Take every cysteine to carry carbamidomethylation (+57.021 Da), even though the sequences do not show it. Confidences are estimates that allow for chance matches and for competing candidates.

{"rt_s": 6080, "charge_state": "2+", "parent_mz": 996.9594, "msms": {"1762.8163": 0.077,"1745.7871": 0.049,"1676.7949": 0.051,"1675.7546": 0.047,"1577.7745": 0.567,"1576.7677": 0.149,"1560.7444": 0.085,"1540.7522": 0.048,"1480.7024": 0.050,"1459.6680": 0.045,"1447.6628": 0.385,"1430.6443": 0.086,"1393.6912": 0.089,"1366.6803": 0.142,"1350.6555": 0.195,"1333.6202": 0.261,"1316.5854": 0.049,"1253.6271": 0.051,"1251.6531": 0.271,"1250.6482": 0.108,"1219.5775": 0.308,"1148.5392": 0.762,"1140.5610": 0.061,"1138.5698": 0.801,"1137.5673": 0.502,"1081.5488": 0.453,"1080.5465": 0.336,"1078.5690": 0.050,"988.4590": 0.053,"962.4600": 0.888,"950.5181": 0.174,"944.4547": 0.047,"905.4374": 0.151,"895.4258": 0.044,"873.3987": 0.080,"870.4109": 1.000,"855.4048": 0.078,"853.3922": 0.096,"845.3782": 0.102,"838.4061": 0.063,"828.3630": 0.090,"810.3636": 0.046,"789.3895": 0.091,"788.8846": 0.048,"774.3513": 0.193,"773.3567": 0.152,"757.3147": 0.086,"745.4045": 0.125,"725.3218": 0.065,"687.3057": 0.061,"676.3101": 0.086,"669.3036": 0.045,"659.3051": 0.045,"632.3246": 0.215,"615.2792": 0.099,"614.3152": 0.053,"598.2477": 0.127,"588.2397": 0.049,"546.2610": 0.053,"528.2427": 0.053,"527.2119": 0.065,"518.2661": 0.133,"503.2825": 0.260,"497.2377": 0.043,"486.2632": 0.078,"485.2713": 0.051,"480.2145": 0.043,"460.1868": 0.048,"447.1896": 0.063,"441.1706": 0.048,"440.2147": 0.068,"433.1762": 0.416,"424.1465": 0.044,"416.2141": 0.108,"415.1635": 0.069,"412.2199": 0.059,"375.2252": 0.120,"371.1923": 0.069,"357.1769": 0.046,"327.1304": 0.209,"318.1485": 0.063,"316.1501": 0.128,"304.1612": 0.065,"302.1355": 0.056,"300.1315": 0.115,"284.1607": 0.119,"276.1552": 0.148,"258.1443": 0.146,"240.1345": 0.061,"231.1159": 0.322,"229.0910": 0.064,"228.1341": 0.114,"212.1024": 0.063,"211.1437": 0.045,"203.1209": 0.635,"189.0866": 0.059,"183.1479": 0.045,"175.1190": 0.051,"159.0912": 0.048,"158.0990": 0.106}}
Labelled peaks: 159.0912 -> immonium W, 203.1209 -> a2, 228.1341 -> internal IN, 229.0910 -> internal NN, 231.1159 -> b2, 258.1443 -> y2-H2O, 276.1552 -> y2, 300.1315 -> internal NNA, 302.1355 -> internal VSD, 316.1501 -> internal SDI, 318.1485 -> b3, 357.1769 -> internal EQV, 371.1923 -> internal LEQ, 375.2252 -> y3, 415.1635 -> b4-H2O, 433.1762 -> b4, 460.1868 -> internal GCLE, 485.2713 -> y4-H2O, 503.2825 -> y4, 518.2661 -> a5, 528.2427 -> b5-H2O, 546.2610 -> b5, 614.3152 -> y5-H2O, 632.3246 -> y5, 745.4045 -> y6, 757.3147 -> b7-NH3, 774.3513 -> b7, 828.3630 -> b8-NH3, 845.3782 -> b8, 873.3987 -> y15-NH3++, 905.4374 -> y7, 944.4547 -> y8-H2O, 962.4600 -> y8, 1148.5392 -> y9, 1219.5775 -> y10, 1316.5854 -> y11-NH3, 1333.6202 -> y11, 1430.6443 -> y12-NH3, 1447.6628 -> y12, 1560.7444 -> y13, 1745.7871 -> y15-NH3, 1762.8163 -> y15
Shortlist:
1) MVSDINNAWGCLEQVEK | 0.99
Modifications: only the fixed ones | Precursor mass error: -1.9 ppm | Backbone bonds with an ion: 14 of 16 | Order not shown by the fragments: M1-V2, E16-K17
Likely co-fragmented peptide: TSLNPNDLGPLPPGWEER/2 at m/z 996.49, with 175.1190 -> y1, 189.0866 -> b2, 304.1612 -> y2, 416.2141 -> b4, 773.3567 -> y6, 870.4109 -> y7, 1080.5465 -> y9, 1137.5673 -> y10, 1250.6482 -> y11, 1576.7677 -> y14

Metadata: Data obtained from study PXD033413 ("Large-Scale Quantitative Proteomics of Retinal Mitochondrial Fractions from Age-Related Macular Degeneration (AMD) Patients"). The sample derives from Homo sapiens. Sample conditions: material: retinal pigment epithelium, organelle-enriched fraction; clinical group: no AMD (Minnesota Grading System stage 1). The proteins had been digested by trypsin. The data come from Orbitrap Fusion Lumos.